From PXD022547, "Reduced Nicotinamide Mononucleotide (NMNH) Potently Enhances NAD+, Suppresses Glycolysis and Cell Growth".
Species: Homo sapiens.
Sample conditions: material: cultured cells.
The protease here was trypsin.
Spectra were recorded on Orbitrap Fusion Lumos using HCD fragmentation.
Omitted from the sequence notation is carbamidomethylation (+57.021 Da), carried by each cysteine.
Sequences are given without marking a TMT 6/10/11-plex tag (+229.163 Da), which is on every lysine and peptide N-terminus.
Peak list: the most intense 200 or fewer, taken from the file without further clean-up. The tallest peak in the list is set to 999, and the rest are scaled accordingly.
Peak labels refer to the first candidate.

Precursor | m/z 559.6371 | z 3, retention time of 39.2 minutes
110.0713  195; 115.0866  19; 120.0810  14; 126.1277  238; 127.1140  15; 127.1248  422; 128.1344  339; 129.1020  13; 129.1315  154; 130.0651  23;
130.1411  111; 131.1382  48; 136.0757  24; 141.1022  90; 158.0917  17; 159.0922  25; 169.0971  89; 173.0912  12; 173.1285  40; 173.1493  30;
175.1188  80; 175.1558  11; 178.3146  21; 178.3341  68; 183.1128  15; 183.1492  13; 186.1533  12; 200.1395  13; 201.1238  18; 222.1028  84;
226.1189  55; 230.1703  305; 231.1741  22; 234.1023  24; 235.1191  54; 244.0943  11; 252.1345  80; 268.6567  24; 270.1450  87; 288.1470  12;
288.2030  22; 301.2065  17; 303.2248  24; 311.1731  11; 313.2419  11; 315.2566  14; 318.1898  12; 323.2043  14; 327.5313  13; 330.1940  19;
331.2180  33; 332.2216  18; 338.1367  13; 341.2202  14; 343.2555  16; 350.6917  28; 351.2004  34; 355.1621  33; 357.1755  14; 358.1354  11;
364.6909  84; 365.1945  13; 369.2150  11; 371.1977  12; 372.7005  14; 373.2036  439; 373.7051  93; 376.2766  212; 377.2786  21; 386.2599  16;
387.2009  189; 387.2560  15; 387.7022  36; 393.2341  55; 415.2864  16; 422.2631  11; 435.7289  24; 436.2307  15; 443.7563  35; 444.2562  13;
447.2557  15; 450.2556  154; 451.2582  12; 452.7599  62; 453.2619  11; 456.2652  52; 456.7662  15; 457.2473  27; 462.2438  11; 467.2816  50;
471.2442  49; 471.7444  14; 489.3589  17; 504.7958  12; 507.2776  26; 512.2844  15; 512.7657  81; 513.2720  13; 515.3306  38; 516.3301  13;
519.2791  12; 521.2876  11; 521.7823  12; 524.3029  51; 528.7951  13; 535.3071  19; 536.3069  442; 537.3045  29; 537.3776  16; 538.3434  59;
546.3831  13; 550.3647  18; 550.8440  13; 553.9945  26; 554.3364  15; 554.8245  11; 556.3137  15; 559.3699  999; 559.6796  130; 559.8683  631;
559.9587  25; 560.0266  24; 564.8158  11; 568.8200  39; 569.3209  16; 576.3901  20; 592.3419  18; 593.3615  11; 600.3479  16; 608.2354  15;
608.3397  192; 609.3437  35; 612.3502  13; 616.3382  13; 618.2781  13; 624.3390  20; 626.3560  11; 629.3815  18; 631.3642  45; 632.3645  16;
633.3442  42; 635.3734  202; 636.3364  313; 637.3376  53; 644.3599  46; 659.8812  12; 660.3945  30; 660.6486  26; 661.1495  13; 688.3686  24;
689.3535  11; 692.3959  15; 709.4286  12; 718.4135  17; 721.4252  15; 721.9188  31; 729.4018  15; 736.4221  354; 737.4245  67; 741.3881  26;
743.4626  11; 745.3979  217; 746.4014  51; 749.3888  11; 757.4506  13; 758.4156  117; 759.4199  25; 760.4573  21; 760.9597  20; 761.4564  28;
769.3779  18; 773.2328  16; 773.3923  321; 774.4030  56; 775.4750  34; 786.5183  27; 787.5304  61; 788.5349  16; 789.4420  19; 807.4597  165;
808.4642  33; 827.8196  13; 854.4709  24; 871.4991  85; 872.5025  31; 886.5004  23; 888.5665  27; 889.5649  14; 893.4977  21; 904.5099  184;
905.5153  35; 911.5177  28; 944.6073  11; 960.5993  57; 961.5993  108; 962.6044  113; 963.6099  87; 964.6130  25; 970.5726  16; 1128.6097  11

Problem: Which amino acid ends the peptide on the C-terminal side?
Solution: Lysine (K).

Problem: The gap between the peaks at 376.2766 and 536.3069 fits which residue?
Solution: The gap comes to 160.0303. The residue that fits is cysteine (C) with carbamidomethylation, residue mass 160.0306.

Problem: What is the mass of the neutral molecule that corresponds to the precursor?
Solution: 1675.889 Da. Working: subtract the proton mass 1.00728 from the m/z, then multiply by 3.

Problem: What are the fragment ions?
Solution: 110.0713 (imm H), 126.1277 (tag reporter), 127.1248 (tag reporter), 128.1344 (tag reporter), 129.1315 (tag reporter), 130.1411 (tag reporter), 131.1382 (tag reporter), 136.0757 (imm Y), 141.1022 (int PA-CO), 159.0922 (imm W), 169.0971 (int PA), 173.0912 (int AT), 173.1285 (int TV-CO), 183.1128 (int TV-H2O), 201.1238 (int TV), 230.1703 (intact tag), 231.1741 (intact tag M+1), 235.1191 (int HP), 252.1345 (int PAT-H2O), 268.6567 (y2++), 270.1450 (int PAT), 318.1898 (y3++), 369.2150 (int PATV), 376.2766 (y1), 377.2786 (y1 M+1), 387.2009 (b4++), 387.7022 (b4++ M+1), 393.2341 (b1), 422.2631 (a2), 435.7289 (b5++), 436.2307 (b5++ M+1), 443.7563 (y6-H2O++), 444.2562 (y6-H2O++ M+1), 450.2556 (b2), 451.2582 (b2 M+1), 452.7599 (y6++), 453.2619 (y6++ M+1), 462.2438 (b6-H2O++), 471.2442 (b6++), 471.7444 (b6++ M+1), 512.2844 (y7-H2O++), 512.7657 (b7-H2O++), 513.2720 (b7-H2O++ M+1), 519.2791 (y2-NH3), 521.2876 (y7++), 536.3069 (y2), 608.3397 (a3), 609.3437 (a3 M+1), 635.3734 (y3), 636.3364 (b3), 637.3376 (b3 M+1), 718.4135 (y4-H2O), 736.4221 (y4), 737.4245 (y4 M+1), 745.3979 (a4), 746.4014 (a4 M+1), 773.3923 (b4), 789.4420 (y5-H2O), 807.4597 (y5), 808.4642 (y5 M+1), 886.5004 (y6-H2O), 904.5099 (y6), 905.5153 (y6 M+1)

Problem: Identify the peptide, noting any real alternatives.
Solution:
1) YGWHPATVCK: very strong, 99%

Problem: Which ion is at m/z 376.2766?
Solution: Peak m/z 376.2766 -> y1: the last residue (K), charge 1+.

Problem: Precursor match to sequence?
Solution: The deviation from the calculated m/z of 559.6376 is -0.9 ppm.

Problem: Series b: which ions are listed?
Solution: b1, b2, b3, b4, b5 and b6.